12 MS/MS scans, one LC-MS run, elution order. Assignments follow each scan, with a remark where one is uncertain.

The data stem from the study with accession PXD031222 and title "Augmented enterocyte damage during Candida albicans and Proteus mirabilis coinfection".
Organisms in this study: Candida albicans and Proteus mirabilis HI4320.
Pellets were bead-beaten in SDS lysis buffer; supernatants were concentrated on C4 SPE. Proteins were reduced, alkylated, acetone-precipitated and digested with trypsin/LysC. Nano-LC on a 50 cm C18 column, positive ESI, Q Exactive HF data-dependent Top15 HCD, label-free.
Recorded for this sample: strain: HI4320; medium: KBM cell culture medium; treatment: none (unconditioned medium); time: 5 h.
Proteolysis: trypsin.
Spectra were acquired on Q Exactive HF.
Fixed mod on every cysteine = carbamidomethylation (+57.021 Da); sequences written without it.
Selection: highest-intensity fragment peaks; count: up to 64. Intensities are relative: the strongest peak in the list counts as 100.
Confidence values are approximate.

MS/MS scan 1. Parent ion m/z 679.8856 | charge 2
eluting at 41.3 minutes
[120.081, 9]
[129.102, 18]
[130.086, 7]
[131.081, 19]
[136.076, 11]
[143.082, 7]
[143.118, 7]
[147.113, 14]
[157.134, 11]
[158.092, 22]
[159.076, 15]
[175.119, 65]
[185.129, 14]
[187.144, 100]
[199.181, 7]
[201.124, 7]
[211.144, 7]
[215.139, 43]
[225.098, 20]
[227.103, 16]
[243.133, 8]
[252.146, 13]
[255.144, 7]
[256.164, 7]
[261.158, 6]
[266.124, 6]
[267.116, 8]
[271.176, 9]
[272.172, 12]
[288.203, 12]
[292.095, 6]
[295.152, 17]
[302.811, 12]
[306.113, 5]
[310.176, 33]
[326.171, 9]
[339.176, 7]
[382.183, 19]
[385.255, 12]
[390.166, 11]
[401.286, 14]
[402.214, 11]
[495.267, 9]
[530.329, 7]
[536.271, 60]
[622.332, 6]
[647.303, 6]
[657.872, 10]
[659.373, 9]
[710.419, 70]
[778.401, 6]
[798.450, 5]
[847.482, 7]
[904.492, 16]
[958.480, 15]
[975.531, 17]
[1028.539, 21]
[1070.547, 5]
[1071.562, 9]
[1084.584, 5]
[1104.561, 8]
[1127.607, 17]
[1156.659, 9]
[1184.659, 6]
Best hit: TIVTEREELLR
Conf.: high, 99%
Lower-ranked matches: nothing close
Annotated peaks:
175.119,y1+
288.203,y2+
401.286,y3+
530.329,y4+
659.373,y5+
215.139,b2+
958.480,b8+
1071.562,b9+
1184.659,b10+
158.092,y1-NH3+
271.176,y2-NH3+
798.450,y6-NH3+
1028.539,y8-NH3+
1127.607,y9-NH3+
187.144,a2+
1156.659,a10+
Further peaks fit a co-eluting peptide: AALEAGHPVELPR (2+), giving b2+ 143.082, b3+ 256.164, y2+ 272.172, y3+ 385.255, y6+ 710.419, y7+ 847.482, y9+ 975.531

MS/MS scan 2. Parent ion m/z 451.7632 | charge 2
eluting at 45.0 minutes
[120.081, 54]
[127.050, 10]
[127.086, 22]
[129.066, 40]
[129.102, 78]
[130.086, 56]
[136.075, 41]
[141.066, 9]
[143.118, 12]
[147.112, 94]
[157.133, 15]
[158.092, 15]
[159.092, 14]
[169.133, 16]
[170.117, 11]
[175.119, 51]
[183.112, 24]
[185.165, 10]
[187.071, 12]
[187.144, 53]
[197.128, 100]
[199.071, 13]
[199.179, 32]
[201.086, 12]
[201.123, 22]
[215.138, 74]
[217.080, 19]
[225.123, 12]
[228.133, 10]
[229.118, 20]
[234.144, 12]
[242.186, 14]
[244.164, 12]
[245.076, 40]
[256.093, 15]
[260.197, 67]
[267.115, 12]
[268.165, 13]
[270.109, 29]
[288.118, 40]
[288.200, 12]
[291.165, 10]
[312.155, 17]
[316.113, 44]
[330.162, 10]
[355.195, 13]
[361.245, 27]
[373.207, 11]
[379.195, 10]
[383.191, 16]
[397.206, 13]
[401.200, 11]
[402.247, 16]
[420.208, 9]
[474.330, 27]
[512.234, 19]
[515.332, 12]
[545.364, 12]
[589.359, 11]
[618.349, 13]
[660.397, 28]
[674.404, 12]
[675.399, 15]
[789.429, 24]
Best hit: IDEALTLK
Conf.: high, 99%
Lower-ranked matches: nothing close
Annotated peaks:
147.112,y1+
260.197,y2+
361.245,y3+
474.330,y4+
545.364,y5+
674.404,y6+
789.429,y7+
229.118,b2+
129.102,y1-H2O+
130.086,y1-NH3+
242.186,y2-H2O+
201.123,a2+
330.162,a3+
316.113,DEA internal

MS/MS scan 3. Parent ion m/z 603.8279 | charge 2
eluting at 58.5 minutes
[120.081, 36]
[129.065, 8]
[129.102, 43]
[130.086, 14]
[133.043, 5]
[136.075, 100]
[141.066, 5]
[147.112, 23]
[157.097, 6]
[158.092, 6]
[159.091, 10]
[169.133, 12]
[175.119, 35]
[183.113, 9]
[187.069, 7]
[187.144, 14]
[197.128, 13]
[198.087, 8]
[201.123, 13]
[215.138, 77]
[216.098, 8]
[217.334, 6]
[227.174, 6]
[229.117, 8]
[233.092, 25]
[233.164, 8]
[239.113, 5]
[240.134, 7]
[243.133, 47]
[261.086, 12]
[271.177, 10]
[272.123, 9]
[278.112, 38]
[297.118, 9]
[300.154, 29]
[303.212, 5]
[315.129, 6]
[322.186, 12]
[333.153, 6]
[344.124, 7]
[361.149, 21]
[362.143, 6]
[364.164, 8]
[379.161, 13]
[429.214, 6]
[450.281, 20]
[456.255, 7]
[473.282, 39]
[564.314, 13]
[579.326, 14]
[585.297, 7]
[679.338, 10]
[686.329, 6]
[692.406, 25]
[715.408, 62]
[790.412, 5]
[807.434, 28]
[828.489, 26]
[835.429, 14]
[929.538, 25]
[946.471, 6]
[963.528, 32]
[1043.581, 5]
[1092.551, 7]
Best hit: YNTLIEGQLR
Conf.: high, 99%
Lower-ranked matches: nothing close
Annotated peaks:
175.119,y1+
473.282,y4+
715.408,y6+
828.489,y7+
929.538,y8+
1043.581,y9+
278.112,b2+
379.161,b3+
158.092,y1-NH3+
271.177,y2-NH3+
456.255,y4-NH3+
585.297,y5-NH3+
261.086,b2-NH3+
361.149,b3-H2O+
297.118,EGQ-H2O internal
300.154,IEG internal
315.129,EGQ internal
136.075,immonium Y

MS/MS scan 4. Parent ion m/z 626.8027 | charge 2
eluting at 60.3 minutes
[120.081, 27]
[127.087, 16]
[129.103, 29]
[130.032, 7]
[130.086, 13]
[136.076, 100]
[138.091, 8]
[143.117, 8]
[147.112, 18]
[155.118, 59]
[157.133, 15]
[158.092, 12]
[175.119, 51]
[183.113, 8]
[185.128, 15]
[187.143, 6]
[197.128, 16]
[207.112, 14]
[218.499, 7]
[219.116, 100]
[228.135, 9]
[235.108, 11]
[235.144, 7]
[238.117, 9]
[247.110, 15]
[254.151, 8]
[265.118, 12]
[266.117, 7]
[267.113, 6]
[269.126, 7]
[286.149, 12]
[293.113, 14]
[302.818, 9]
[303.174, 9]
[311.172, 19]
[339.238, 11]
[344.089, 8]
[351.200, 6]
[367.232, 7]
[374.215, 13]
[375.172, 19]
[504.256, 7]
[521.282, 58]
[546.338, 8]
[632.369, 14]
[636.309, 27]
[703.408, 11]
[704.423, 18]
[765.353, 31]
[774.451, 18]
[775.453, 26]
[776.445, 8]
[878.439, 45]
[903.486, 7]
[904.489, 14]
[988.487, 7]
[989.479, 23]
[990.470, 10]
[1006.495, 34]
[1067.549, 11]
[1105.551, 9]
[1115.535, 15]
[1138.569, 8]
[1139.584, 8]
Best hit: M(ox)VQLEDFAQR
Conf.: high, 99%
Lower-ranked matches: nothing close
Annotated peaks:
175.119,y1+
303.174,y2+
374.215,y3+
521.282,y4+
636.309,y5+
765.353,y6+
878.439,y7+
1006.495,y8+
1105.551,y9+
247.110,b2+
375.172,b3+
158.092,y1-NH3+
286.149,y2-NH3+
504.256,y4-NH3+
988.487,y8-H2O+
989.479,y8-NH3+
183.113,b2-CH4SO+
311.172,b3-CH4SO+
219.116,a2+
228.135,VQ internal
120.081,immonium F
Further peaks fit a co-eluting peptide: IAYEAASLSAVR (2+), giving b2+ 185.128, y6+ 632.369, y7+ 703.408, y8+ 774.451, y9+ 903.486

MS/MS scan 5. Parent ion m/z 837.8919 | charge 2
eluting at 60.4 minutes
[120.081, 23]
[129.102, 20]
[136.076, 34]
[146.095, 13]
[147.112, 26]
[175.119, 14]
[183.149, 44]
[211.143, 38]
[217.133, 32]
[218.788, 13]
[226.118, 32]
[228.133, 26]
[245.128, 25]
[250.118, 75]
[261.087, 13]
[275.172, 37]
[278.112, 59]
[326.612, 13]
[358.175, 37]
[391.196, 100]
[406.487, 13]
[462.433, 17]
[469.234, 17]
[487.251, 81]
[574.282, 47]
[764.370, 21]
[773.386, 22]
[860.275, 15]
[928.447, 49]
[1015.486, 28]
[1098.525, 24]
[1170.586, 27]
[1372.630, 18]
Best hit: SSQPLM(ox)SPAWSPDGAK
Conf.: fairly high, 90%
Lower-ranked matches: nothing close
Annotated peaks:
147.112,y1+
275.172,y3+
487.251,y5+
574.282,y6+
928.447,y9+
1015.486,y10+
1372.630,y13+
129.102,y1-H2O+
469.234,y5-H2O+
1098.525,y11-CH4SO+

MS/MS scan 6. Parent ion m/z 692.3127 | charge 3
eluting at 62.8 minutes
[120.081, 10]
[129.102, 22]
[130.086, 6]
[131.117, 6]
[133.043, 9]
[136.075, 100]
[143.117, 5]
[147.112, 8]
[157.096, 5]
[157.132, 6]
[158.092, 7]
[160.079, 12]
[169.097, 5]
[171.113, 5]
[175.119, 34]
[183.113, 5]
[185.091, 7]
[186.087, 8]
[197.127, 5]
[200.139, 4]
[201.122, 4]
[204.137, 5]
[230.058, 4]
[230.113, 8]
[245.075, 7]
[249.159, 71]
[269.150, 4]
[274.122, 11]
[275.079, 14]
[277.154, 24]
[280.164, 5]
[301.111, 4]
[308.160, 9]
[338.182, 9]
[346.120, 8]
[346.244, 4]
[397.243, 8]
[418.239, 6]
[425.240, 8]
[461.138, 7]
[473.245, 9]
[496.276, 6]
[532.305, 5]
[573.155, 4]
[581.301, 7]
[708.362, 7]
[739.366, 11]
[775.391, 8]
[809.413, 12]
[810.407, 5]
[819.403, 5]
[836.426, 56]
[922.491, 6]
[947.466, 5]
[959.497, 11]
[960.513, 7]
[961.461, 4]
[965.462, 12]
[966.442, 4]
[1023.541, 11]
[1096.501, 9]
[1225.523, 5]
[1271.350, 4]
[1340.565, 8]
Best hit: YILCNADEMEPGTYKDR
Conf.: high, 99%
Lower-ranked matches: nothing close
Annotated peaks:
175.119,y1+
418.239,y3+
581.301,y4+
739.366,y6+
836.426,y7+
965.462,y8+
1096.501,y9+
1340.565,y11+
277.154,b2+
158.092,y1-NH3+
819.403,y7-NH3+
947.466,y8-H2O+
249.159,a2+
186.087,NA internal
245.075,DE internal
274.122,LC internal
275.079,CN internal
301.111,NAD internal
133.043,immonium C(cam)
136.075,immonium Y

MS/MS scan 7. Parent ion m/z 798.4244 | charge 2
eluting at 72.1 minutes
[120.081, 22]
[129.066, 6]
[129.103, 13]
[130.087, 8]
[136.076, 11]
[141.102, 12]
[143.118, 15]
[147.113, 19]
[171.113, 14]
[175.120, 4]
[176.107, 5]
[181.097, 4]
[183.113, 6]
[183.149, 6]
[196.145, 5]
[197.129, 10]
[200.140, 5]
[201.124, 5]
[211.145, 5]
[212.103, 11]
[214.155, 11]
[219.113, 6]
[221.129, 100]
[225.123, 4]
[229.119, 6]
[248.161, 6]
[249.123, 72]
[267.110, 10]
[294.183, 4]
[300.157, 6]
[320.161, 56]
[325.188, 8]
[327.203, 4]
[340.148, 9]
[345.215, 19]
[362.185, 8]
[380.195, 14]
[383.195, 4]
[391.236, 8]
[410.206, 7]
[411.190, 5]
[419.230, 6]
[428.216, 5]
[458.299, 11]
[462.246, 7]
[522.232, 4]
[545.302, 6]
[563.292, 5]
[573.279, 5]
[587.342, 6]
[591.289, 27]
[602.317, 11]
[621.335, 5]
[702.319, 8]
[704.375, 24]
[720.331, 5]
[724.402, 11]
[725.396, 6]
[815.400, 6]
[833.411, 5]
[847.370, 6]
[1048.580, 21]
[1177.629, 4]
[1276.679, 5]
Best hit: TFAVEPNIHELPTK
Conf.: high, 99%
Lower-ranked matches: nothing close
Annotated peaks:
147.113,y1+
248.161,y2+
345.215,y3+
458.299,y4+
587.342,y5+
724.402,y6+
1048.580,y9+
1177.629,y10+
1276.679,y11+
249.123,b2+
320.161,b3+
419.230,b4+
129.103,y1-H2O+
130.087,y1-NH3+
327.203,y3-H2O+
221.129,a2+
391.236,a4+
143.118,AV-CO internal
171.113,AV internal
183.149,LP-CO internal
201.124,VE-CO internal
211.145,LP internal
212.103,PN internal
219.113,FA internal
229.119,VE internal
267.110,HE internal
300.157,AVE internal
325.188,PNI internal
362.185,IHE-H2O internal
380.195,IHE internal
462.246,PNIH internal
591.289,PNIHE internal
704.375,PNIHEL internal
120.081,immonium F

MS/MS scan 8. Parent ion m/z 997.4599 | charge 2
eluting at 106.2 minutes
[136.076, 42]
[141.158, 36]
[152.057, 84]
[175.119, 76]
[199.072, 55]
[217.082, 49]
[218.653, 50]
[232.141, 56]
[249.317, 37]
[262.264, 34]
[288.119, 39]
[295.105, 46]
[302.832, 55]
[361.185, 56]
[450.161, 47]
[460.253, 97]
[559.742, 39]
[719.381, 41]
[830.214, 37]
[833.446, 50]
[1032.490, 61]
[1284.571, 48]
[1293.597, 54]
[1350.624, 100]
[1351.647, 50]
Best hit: ENSEALGNFSEQLDVEGR
Conf.: fairly high, 90%
Lower-ranked matches: nothing close
Annotated peaks:
175.119,y1+
232.141,y2+
361.185,y3+
460.253,y4+
1032.490,y9+
1293.597,y11+
1350.624,y12+
288.119,SEA internal

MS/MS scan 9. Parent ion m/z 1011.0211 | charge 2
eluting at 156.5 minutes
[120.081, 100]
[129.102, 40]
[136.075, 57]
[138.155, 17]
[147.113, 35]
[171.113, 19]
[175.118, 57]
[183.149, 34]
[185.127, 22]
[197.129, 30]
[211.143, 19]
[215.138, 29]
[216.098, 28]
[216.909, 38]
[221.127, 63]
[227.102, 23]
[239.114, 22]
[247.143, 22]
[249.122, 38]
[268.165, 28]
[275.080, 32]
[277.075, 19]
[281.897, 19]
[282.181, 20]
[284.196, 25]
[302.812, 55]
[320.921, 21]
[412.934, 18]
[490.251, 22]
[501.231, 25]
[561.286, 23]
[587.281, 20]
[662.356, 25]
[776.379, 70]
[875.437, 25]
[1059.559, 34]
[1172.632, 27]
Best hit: TFNCGVGLLIAVSQADVEK
Conf.: fairly high, 90%
Lower-ranked matches: nothing close
Annotated peaks:
147.113,y1+
490.251,y4+
561.286,y5+
776.379,y7+
875.437,y8+
1059.559,y10+
1172.632,y11+
249.122,b2+
129.102,y1-H2O+
221.127,a2+
284.196,GLL internal
120.081,immonium F

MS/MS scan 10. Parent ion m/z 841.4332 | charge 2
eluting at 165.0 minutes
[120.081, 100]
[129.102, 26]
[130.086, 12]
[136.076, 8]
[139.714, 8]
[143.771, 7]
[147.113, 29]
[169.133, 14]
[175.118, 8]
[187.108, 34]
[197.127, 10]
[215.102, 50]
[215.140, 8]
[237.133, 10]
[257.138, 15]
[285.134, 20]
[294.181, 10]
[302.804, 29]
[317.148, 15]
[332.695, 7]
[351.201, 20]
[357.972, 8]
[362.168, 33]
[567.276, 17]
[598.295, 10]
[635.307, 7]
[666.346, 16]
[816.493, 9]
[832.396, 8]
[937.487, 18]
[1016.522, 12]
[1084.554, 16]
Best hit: DVFVHFSAIVSEGFK
Conf.: high, 99%
Lower-ranked matches: nothing close
Annotated peaks:
147.113,y1+
294.181,y2+
351.201,y3+
567.276,y5+
666.346,y6+
937.487,y9+
1084.554,y10+
215.102,b2+
362.168,b3+
598.295,b5+
832.396,b7+
1016.522,b9+
129.102,y1-H2O+
130.086,y1-NH3+
187.108,a2+
237.133,VH internal
257.138,HF-CO internal
285.134,HF internal
120.081,immonium F

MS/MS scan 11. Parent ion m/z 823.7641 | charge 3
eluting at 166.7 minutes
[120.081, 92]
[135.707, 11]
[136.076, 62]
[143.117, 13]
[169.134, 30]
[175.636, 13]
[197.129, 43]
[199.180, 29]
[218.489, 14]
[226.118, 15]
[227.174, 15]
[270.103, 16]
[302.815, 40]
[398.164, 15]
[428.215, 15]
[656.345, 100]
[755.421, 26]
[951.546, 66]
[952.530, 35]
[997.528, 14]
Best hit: LLDEGIYVTGFFYPVVPQGQAR
Conf.: low, 60%
Lower-ranked matches: nothing close
Annotated peaks:
656.345,y6+
755.421,y7+
951.546,y9+
227.174,b2+
199.180,a2+
169.134,PV-CO internal
197.129,PV internal
226.118,PQ internal
120.081,immonium F
136.076,immonium Y

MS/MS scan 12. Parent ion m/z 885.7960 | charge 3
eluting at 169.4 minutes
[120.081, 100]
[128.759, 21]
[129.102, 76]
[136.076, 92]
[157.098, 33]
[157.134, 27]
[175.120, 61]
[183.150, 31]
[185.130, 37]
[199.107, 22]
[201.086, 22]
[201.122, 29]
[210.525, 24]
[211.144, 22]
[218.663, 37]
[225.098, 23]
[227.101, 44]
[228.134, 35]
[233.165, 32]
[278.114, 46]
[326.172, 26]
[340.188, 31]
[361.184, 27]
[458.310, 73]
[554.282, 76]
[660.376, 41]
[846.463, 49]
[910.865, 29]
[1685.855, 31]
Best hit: IAQFNVVSEAHNEGTIVSVSDGIIR
Conf.: low, 60%
Lower-ranked matches: nothing close
Annotated peaks:
175.120,y1+
458.310,y4+
660.376,y6+
846.463,y8+
185.130,b2+
157.134,a2+
120.081,immonium F